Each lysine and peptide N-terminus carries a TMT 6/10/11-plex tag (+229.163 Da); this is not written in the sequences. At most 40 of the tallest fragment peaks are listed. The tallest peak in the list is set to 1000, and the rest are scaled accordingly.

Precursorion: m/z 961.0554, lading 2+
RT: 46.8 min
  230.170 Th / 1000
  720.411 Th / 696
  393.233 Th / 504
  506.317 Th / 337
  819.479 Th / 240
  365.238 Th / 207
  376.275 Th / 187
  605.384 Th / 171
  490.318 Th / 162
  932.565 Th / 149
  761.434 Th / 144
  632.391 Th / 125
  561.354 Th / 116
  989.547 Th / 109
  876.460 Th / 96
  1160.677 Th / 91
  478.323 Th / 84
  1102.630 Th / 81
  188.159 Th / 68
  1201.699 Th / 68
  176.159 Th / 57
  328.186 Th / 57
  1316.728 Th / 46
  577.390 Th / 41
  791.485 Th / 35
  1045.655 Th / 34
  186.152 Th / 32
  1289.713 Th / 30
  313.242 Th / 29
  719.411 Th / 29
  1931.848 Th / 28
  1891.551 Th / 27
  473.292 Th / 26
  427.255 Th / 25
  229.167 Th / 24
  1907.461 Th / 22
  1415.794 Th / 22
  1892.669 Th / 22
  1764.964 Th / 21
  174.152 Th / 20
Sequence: YLVDVILDEAANK (0.90)
Molecular formula: C82[13C]8H147N17[15N]2O26 | Theoretical neutral mass: 1920.0974 Da | Share of listed intensity explained: 93% | Bonds covered: 12 of 12 | Measured neutral mass: 1920.096 Da
Matched peaks: 230.17 = intact tag, 328.19 = int(LVD), 365.24 = a1, 376.28 = y1, 393.23 = b1, 427.26 = int(LVDV), 473.29 = y2-NH3, 478.32 = a2, 490.32 = y2, 506.32 = b2, 561.35 = y3, 577.39 = a3, 605.38 = b3, 632.39 = y4, 720.41 = b4, 761.43 = y5, 791.49 = a5, 819.48 = b5, 876.46 = y6, 932.57 = b6, 989.55 = y7, 1045.66 = b7, 1102.63 = y8, 1160.68 = b8, 1201.70 = y9, 1289.71 = b9, 1316.73 = y10, 1415.79 = y11

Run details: Proteolytic enzyme: trypsin. How were the ions fragmented? By HCD.